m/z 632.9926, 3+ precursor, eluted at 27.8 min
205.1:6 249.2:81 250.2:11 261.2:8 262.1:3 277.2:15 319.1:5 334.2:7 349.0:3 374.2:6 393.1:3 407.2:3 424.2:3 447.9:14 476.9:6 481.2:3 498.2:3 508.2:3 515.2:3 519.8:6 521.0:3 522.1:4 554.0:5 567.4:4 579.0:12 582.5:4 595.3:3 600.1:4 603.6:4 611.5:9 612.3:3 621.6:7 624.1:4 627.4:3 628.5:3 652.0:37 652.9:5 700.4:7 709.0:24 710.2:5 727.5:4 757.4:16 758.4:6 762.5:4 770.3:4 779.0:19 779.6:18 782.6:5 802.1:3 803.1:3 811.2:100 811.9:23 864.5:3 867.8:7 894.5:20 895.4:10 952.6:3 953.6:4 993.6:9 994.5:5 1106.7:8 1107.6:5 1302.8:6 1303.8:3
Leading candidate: YIGM(ox)NPVLVHGGGPDINK (firm)
Mods: oxidation on M4
Calculated monoisotopic mass: 1895.9564 Da
Bond coverage: 13 of 17
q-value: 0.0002
Protein match: Acetylglutamate kinase (argB, B8I8A5)
Species: Ruminiclostridium cellulolyticum
Observed mass: 1895.956 Da
Fragment matches: 249.2 [a2]; 261.2 [y2]; 277.2 [b2]; 334.2 [b3]; 374.2 [y3]; 447.9 [y9²⁺]; 481.2 [b4]; 554.0 [y11²⁺]; 579.0 [y17³⁺]; 595.3 [b5]; 603.6 [y12²⁺]; 652.0 [y13²⁺]; 700.4 [y7]; 709.0 [y14²⁺]; 757.4 [y8]; 758.4 [y8 13C]; 762.5 [b15²⁺]; 782.6 [y15²⁺]; 811.2 [y16²⁺]; 894.5 [y9]; 895.4 [y9 13C]; 993.6 [y10]; 994.5 [y10 13C]; 1106.7 [y11]; 1107.6 [y11 13C]; 1302.8 [y13]; 1303.8 [y13 13C]

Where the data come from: Sample details: organism: Ruminiclostridium cellulolyticum + Desulfovibrio vulgaris + Methanospirillum hungatei + Methanosaeta concilii; strain: H10 + Hildenborough + JF-1 + GP6; material: cells (quad-culture cell pellet); medium: modified VM medium with 10 g/L cellulose. Cleaved with trypsin. Peptides were fragmented with HCD and the spectra were recorded on LTQ Orbitrap Elite. Fragment masses are of low resolution, good to about 0.5 m/z.